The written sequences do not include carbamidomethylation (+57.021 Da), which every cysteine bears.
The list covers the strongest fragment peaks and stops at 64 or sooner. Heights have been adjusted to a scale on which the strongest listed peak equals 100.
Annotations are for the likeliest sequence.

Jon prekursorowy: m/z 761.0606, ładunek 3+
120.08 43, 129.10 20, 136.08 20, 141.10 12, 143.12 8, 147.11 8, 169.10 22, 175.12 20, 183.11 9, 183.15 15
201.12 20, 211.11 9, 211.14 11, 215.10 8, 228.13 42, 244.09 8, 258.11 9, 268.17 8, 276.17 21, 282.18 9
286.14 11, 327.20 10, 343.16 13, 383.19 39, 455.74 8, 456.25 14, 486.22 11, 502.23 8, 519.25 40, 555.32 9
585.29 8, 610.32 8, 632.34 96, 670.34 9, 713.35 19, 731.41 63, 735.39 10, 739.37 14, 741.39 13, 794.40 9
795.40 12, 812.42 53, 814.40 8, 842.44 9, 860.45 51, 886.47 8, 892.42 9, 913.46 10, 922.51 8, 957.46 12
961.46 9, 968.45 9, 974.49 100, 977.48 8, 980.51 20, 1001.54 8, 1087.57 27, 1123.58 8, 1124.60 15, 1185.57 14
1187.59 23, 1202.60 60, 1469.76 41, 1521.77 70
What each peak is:
* 175.12 = y1
* 276.17 = y2
* 519.25 = y4
* 632.34 = y5
* 731.41 = y6
* 860.45 = y7
* 974.49 = y8
* 1087.57 = y9
* 1202.60 = y10
* 1469.76 = y13
* 735.39 = y13²⁺
* 913.46 = y17²⁺
* 228.13 = b2
* 327.20 = b3
* 456.25 = b4
* 555.32 = b5
* 670.34 = b6
* 741.39 = b7
* 812.42 = b8
* 980.51 = b10
* 502.23 = y4-NH3
* 842.44 = y7-H2O
* 957.46 = y8-NH3
* 1185.57 = y10-NH3
* 211.11 = b2-NH3
* 794.40 = b8-H2O
* 795.40 = b8-NH3
* 141.10 = int(AP-CO)
* 169.10 = int(AP)
* 215.10 = int(VD)
* 258.11 = int(DAA)
* 268.17 = int(PAV)
* 286.14 = int(VDA)
* 343.16 = int(NVE)
* 383.19 = int(PAVD)
* 610.32 = int(PAVDLN)
Top hit: LNVEVDAAPAVDLNQ[+0.9840]VLNETR
Certainty: 0.98
Other candidates: none
PTMs: deamidation on Q15; Theoretical neutral mass: 2280.1598 Da; Precursor error: +0.1 ppm; Share of listed intensity explained: 69%; Cleavages seen: 17 of 20; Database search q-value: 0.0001; Protein: Keratin, type I cuticular Ha3-II (KRT33B, Q14525); Location: 209-229; Protein's organism: Homo sapiens; Measured neutral mass: 2280.160 Da; Order not fixed by the main ion series: L1-N2, P9-A10, N18-E19

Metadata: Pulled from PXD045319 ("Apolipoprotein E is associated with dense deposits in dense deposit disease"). Material from Homo sapiens was analysed. The study compares the glomerular proteome of two forms of C3 glomerulopathy, dense deposit disease and C3 glomerulonephritis, to explain why deposits appear dense only in dense deposit disease. Glomeruli were laser-microdissected from kidney biopsies of patient cases and controls and analysed by label-free LC-MS/MS. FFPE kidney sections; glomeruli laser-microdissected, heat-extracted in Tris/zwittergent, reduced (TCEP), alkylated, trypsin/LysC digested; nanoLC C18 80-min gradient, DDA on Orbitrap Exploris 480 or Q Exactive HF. Sample conditions: material: laser-microdissected glomeruli (FFPE kidney biopsy). The peptides result from digestion with trypsin.